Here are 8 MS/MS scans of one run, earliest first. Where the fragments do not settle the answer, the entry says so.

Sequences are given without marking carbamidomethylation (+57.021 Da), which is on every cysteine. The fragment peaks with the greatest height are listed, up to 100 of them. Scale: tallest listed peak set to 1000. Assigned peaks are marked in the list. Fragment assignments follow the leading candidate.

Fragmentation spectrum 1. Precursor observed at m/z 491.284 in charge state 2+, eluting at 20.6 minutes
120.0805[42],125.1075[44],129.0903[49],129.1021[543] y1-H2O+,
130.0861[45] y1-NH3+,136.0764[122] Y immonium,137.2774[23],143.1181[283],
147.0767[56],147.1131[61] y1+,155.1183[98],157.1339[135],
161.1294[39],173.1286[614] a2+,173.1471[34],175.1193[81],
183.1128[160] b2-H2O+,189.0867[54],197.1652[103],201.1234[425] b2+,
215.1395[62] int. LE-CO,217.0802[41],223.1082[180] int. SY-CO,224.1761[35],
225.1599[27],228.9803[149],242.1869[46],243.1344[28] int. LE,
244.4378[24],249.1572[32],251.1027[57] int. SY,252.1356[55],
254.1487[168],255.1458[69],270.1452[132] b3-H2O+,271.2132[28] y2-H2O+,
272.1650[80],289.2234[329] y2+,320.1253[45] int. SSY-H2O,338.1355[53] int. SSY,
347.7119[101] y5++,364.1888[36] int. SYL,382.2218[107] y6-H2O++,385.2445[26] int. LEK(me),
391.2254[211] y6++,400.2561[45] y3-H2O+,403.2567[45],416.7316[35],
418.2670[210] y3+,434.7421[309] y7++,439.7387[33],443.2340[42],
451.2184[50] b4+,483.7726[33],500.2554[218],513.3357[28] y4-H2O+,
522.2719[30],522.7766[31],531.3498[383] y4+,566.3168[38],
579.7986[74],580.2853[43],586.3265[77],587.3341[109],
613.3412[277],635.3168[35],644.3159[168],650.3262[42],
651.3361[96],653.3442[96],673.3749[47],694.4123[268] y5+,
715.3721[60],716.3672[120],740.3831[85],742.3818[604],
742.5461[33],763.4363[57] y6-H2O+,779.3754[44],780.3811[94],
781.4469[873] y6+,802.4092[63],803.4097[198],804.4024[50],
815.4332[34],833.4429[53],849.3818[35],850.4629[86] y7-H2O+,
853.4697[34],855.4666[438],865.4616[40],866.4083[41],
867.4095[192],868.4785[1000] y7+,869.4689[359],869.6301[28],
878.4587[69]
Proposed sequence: LSSYLEK(me)K
Estimated confidence: 90%

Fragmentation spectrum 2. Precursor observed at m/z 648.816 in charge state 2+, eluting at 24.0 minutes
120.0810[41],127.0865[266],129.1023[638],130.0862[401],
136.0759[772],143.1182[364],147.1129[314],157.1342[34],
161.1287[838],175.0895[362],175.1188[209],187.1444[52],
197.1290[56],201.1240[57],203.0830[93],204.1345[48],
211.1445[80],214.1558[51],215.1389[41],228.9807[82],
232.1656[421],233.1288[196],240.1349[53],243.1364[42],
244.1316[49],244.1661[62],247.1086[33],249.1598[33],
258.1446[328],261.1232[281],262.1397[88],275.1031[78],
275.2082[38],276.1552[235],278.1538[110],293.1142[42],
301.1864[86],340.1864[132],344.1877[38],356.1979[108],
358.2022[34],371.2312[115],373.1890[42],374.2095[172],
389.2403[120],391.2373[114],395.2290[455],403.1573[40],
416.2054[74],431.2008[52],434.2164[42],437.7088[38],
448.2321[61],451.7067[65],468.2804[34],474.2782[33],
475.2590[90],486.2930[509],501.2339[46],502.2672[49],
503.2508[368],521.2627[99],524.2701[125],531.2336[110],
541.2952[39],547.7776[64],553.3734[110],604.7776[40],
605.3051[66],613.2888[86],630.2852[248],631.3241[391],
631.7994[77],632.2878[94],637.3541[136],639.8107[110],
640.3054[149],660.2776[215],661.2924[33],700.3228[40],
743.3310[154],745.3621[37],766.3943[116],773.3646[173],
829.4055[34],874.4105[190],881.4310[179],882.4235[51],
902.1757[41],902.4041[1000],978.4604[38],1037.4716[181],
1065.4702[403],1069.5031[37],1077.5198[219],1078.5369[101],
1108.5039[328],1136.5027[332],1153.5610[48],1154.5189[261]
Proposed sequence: no peptide assigned

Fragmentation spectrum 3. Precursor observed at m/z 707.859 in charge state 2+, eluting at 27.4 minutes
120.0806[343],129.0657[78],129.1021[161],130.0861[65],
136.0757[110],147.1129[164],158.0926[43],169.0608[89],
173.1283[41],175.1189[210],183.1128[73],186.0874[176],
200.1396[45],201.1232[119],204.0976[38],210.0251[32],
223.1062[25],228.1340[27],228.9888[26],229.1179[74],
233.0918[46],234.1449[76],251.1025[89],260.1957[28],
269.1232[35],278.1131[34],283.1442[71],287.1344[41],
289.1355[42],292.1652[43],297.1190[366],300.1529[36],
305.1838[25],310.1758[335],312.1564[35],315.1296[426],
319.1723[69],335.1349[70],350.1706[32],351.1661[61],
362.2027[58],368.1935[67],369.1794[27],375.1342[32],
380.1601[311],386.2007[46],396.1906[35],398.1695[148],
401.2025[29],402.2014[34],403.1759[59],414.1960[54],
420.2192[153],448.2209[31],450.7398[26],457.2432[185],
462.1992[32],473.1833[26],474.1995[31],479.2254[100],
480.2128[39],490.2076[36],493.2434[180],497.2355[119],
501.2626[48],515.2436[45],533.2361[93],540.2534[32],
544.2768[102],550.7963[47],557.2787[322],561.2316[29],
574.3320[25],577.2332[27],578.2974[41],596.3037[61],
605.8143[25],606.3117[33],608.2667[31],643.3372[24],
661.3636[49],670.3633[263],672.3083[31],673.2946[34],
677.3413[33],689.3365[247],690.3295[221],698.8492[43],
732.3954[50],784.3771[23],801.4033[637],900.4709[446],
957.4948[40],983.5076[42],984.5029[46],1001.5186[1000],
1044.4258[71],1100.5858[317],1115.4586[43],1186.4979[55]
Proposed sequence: unassigned

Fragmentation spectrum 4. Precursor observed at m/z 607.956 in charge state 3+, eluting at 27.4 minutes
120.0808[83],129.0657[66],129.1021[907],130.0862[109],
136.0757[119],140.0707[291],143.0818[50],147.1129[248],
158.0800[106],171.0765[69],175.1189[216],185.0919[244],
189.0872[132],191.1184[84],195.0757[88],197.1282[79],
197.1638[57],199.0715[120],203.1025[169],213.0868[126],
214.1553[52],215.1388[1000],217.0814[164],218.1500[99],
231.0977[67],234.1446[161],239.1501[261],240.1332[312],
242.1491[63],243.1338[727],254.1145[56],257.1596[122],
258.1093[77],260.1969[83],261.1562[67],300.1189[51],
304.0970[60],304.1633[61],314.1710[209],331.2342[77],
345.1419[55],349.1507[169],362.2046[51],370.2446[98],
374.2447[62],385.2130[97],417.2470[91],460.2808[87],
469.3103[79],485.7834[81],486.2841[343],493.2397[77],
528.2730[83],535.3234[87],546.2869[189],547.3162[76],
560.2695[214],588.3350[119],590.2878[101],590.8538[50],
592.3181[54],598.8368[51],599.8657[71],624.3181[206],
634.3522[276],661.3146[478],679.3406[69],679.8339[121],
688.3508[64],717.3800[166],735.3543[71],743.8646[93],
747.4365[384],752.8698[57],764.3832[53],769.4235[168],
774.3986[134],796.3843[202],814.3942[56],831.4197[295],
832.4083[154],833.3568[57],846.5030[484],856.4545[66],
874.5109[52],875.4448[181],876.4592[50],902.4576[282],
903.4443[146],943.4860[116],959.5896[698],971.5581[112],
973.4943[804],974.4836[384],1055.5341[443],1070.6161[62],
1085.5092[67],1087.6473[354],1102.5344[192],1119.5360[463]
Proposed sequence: unassigned

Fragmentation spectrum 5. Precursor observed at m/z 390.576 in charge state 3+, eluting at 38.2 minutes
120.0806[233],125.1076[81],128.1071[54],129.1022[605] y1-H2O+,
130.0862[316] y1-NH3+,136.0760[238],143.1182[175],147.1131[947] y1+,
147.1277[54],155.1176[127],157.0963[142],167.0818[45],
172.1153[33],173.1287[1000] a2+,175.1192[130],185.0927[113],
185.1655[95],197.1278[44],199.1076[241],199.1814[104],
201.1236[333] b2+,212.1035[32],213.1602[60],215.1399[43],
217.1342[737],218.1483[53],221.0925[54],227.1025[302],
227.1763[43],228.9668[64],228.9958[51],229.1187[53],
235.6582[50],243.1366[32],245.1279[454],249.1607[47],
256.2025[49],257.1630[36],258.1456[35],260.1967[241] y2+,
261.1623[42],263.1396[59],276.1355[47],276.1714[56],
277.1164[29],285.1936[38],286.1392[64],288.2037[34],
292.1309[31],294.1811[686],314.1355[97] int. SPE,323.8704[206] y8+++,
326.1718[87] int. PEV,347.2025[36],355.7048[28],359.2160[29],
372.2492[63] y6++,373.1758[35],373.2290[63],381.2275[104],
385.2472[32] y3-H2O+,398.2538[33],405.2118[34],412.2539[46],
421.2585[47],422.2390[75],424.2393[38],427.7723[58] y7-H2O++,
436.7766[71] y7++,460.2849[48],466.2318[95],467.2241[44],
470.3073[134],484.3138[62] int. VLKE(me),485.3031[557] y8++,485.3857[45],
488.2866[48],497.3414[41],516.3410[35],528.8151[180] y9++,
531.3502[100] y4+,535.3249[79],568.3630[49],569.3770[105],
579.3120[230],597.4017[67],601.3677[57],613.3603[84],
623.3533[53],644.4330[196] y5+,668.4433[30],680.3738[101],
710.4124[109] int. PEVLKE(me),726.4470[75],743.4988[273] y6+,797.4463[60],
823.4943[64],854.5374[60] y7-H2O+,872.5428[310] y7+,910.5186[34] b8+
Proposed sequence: LSPEVLKE(me)LK
Estimated confidence: 55%
Also possible: LSPEVLK(me)ELK (30%)
The site of the modification is ambiguous.

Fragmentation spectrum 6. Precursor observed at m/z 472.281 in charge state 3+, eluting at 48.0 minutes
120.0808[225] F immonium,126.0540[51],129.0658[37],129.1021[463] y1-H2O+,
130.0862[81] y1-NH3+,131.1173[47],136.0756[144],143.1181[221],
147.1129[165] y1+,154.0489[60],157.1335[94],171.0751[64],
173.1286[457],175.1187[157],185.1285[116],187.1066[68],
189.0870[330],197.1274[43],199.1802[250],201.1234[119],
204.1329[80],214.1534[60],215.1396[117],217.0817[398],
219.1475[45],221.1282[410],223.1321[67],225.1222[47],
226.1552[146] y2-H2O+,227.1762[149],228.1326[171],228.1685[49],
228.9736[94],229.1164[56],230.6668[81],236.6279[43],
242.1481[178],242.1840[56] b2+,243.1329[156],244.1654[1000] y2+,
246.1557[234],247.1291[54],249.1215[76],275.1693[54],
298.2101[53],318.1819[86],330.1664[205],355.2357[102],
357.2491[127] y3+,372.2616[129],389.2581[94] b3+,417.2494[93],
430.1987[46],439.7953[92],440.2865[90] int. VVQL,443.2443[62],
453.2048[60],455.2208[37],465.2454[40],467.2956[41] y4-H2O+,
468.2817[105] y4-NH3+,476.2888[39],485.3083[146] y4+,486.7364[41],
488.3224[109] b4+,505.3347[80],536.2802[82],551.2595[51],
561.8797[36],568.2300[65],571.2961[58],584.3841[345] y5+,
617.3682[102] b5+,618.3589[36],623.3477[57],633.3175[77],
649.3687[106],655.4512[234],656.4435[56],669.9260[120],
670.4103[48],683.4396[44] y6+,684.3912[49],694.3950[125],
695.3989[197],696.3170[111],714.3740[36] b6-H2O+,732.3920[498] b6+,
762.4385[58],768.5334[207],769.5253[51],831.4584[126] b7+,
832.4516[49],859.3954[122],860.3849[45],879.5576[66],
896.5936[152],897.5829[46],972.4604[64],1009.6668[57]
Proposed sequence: VK(me)FVEDVVQLPK
Estimated confidence: 85%

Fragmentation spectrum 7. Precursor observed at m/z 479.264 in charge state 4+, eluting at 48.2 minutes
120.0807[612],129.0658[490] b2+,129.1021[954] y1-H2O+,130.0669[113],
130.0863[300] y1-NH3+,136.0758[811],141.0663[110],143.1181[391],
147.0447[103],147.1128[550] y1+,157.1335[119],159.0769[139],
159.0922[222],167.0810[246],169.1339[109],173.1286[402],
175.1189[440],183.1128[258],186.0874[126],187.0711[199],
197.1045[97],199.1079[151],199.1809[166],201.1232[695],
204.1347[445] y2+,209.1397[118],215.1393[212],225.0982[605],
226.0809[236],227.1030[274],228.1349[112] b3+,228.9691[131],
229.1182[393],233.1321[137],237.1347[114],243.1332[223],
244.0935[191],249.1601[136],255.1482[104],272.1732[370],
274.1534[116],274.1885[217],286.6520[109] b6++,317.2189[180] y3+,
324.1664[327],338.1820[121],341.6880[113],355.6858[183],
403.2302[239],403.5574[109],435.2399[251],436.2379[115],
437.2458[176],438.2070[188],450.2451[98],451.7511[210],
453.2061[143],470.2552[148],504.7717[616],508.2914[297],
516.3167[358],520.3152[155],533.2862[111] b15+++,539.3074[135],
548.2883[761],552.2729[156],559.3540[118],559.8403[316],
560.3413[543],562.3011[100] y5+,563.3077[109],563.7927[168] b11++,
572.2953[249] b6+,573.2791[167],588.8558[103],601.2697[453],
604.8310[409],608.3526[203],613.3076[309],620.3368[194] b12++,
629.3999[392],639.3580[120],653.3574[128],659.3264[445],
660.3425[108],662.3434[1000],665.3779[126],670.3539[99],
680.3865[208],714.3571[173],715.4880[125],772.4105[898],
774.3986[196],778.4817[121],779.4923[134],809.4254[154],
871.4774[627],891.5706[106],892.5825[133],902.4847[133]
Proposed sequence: GAVSEKDAPK(me)ELLNMIGK
Estimated confidence: 10%
Also possible: GAVSEK(me)DAPKELLNMIGK (10%); GAVSEKD(me)APKELLNMIGK (5%)
The site of the modification is ambiguous.

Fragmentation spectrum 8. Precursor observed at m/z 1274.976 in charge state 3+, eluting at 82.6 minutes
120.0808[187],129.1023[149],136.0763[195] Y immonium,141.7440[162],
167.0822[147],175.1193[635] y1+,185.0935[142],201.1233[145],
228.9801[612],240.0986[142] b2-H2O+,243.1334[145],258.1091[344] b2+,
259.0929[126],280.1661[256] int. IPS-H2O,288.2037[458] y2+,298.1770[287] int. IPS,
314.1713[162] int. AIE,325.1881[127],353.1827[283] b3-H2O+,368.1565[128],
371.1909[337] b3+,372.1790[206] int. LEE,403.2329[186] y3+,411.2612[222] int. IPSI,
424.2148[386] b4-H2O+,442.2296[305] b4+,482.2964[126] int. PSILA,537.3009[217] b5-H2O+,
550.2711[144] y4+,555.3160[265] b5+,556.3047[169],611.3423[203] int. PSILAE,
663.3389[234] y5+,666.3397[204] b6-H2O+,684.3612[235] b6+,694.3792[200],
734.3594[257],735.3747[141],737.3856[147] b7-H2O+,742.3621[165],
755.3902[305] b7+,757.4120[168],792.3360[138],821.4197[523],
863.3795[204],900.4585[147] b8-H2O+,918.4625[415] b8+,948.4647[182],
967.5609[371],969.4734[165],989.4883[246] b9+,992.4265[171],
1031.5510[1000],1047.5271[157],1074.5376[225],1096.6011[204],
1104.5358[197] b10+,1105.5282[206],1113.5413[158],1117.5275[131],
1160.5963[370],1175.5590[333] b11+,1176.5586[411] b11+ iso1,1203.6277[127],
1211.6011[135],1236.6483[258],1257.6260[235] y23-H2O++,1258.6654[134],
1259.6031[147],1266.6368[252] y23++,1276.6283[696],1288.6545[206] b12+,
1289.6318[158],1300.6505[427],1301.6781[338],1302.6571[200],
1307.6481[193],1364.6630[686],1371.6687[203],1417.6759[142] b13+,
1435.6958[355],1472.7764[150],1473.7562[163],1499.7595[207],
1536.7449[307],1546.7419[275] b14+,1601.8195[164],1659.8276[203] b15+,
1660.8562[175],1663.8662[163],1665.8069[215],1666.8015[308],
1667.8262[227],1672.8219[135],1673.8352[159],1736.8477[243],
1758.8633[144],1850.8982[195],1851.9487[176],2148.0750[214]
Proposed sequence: EQLAIEAYADALEEIPSILAETAGMEPISTLM(ox)DLR isolated at M+3
Estimated confidence: 85%
Also possible: EQLAIEAYADALEEIPSILAETAGM(ox)EPISTLMDLR isolated at M+3 (10%)
The site of the modification is ambiguous.

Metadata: Sample details: organism: Metallosphaera javensis and Candidatus Micrarchaeota ARM-1; material: whole cells; treatment: co-culture with symbiont ARM-1. Digest: trypsin. Peptides were fragmented with HCD and the spectra were recorded on Orbitrap Exploris 480.